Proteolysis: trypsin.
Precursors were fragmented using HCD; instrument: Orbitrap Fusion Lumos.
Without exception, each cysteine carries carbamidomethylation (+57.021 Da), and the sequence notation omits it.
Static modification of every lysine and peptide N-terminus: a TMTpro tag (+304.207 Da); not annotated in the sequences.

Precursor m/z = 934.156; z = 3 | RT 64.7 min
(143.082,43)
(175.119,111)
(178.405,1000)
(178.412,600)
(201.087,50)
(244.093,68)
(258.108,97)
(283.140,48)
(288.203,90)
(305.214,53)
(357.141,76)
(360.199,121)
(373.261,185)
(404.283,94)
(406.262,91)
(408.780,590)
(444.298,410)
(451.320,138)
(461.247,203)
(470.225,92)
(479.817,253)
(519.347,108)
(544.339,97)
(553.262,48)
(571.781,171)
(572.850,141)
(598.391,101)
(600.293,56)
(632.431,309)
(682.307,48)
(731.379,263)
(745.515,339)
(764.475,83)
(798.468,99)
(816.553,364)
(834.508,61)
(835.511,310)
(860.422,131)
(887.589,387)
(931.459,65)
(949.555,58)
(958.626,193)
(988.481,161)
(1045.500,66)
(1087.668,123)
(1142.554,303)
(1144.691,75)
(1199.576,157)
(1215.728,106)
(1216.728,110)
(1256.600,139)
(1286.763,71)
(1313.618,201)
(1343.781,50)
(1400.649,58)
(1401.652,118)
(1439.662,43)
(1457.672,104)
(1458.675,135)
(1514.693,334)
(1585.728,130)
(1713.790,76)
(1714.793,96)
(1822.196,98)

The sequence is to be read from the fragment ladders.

At charge 3+, a precursor m/z of 934.156 gives a neutral mass of 2799.446 Da.

In the y series, reading runs from the C-terminus and begins at water plus a proton (19.018):
y1 175.119: +156.101 = R
y? 360.199: +185.080 = maybe A + N, or G + Q; order not shown
y? 461.247: +101.048 = T
y? 731.379: +270.132 = maybe N + R; order not shown
y? 860.422: +129.043 = E
y? 931.459: +71.037 = A
y? 988.481: +57.022 = G
y? 1045.500: +57.019 = G
y? 1142.554: +97.054 = P
y? 1199.576: +57.022 = G
y? 1256.600: +57.024 = G
y? 1313.618: +57.018 = G
y? 1400.649: +87.031 = S
y? 1457.672: +57.023 = G
y? 1514.693: +57.021 = G
y? 1585.728: +71.035 = A
y? 1713.790: +128.062 = maybe Q, or A + G; order not shown
Interval from the last y ion to the full peptide (MH+): 1086.66 = a gap of unknown composition

b ions, from the N-terminus, starting at a proton (1.007):
b1 406.262: +405.255 = T with the terminal +304.21
b2 519.347: +113.085 = L/I
b3 632.431: +113.084 = L/I
b4 745.515: +113.084 = L/I
b5 816.553: +71.038 = A
b6 887.589: +71.036 = A
b7 958.626: +71.037 = A
b8 1087.668: +129.042 = E
b9 1144.691: +57.023 = G
b10 1215.728: +71.037 = A
b11 1286.763: +71.035 = A
b12 1343.781: +57.018 = G

That gives TLLLAAAEGAAGGSGGGPGGAE[270.132 Da]T[185.080 Da]R; these steps do not settle the rest. Each L may be isoleucine.

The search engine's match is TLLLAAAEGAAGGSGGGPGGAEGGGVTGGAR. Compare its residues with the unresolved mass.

270.132 = GGGV (calculated 270.133)
185.080 = GGA (calculated 185.080)
Total: 2799.444 Da calculated, 2799.446 Da from the precursor.

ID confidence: high
Annotation:
143.08 → internal-AA
175.12 → y1
201.09 → internal-AE
244.09 → internal-EGG
258.11 → internal-AEG
283.14 → internal-PGGA
305.21 → whole tag
360.20 → y4
406.26 → b1
461.25 → y5
519.35 → b2
571.78 → y14++
600.29 → y15++
632.43 → b3
731.38 → y9
745.52 → b4
816.55 → b5
860.42 → y10
887.59 → b6
931.46 → y11
958.63 → b7
988.48 → y12
1045.50 → y13
1087.67 → b8
1142.55 → y14
1144.69 → b9
1199.58 → y15
1215.73 → b10
1216.73 → b10 iso1
1256.60 → y16
1286.76 → b11
1313.62 → y17
1343.78 → b12
1400.65 → y18
1439.66 → y19-H2O
1457.67 → y19
1458.68 → y19 iso1
1514.69 → y20
1585.73 → y21
1713.79 → y23
1714.79 → y23 iso1